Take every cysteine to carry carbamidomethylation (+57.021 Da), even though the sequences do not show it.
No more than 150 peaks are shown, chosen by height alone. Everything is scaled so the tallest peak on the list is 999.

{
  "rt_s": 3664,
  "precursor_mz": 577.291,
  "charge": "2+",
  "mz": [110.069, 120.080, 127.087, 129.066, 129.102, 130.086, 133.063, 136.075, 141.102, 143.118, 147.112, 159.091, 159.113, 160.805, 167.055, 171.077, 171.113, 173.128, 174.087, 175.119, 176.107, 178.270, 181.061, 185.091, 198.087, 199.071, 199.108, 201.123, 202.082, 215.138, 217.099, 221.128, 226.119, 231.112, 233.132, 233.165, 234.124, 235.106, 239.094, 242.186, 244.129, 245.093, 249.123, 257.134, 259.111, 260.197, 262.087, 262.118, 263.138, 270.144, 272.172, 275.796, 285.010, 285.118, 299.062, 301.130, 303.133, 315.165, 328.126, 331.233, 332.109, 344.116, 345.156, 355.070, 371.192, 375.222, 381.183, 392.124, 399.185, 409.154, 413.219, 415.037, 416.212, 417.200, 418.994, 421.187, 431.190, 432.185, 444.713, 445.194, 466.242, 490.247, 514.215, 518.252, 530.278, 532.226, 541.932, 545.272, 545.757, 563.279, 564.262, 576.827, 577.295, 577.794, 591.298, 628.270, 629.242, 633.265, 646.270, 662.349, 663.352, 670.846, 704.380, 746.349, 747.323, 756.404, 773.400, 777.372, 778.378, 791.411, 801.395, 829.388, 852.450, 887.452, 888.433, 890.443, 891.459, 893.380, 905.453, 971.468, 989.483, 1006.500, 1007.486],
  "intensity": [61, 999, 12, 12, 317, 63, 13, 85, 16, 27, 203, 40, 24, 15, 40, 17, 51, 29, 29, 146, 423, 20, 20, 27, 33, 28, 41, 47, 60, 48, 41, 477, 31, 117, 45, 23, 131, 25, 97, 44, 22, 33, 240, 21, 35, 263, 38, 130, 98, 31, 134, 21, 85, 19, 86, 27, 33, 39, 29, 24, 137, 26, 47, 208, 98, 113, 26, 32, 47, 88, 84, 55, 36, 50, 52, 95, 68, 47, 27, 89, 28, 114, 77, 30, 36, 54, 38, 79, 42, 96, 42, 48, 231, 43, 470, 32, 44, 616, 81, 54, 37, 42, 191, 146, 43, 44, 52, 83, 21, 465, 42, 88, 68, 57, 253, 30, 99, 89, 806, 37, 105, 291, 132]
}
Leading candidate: FTNSLTDDIK
Match confidence: almost certain
PTMs: none | Chemical formula: C50H80N12O19 | Monoisotopic mass: 1152.5663 Da | Bond coverage: 9 of 9 | Protein match: Mesencephalic astrocyte-derived neurotrophic factor homolog (g.10244, A0A1B6GB35) | Precursor neutral mass: 1152.567 Da
Fragment annotation: 120.080 is imm F, 129.102 is y1-H2O, 130.086 is y1-NH3, 147.112 is y1, 173.128 is SL-CO internal, 174.087 is NS-CO internal, 201.123 is SL internal, 202.082 is NS internal, 215.138 is LT internal, 221.128 is a2, 231.112 is b2-H2O, 242.186 is y2-H2O, 249.123 is b2, 260.197 is y2, 315.165 is NSL internal, 332.109 is TDD internal, 345.156 is b3-H2O, 375.222 is y3, 416.212 is TNSL internal, 417.200 is SLTD internal, 432.185 is b4-H2O, 444.713 is y8-NH3^2, 445.194 is LTDD internal, 490.247 is y4, 545.272 is b5-H2O, 563.279 is b5, 591.298 is y5, 704.380 is y6, 773.400 is y7-H2O, 791.411 is y7, 887.452 is y8-H2O, 888.433 is y8-NH3, 905.453 is y8, 989.483 is y9-NH3, 1006.500 is y9

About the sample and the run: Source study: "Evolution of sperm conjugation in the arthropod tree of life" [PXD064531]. Spermatostyles microdissected from seminal vesicles, sperm removed, solubilised in Laemmli buffer, separated by SDS-PAGE into 4 slices, in-gel trypsin digestion; nanoLC C18 90 min gradient on Orbitrap Fusion Lumos, data-dependent top-20 CID MS/MS. The sample: organism: Cuerna striata; material: spermatostyles (pooled from several males); extract: SDS-PAGE gel slice, in-gel tryptic digest; fraction: gel slice 3. The digestion used trypsin. What were the spectra measured on? Orbitrap Fusion Lumos.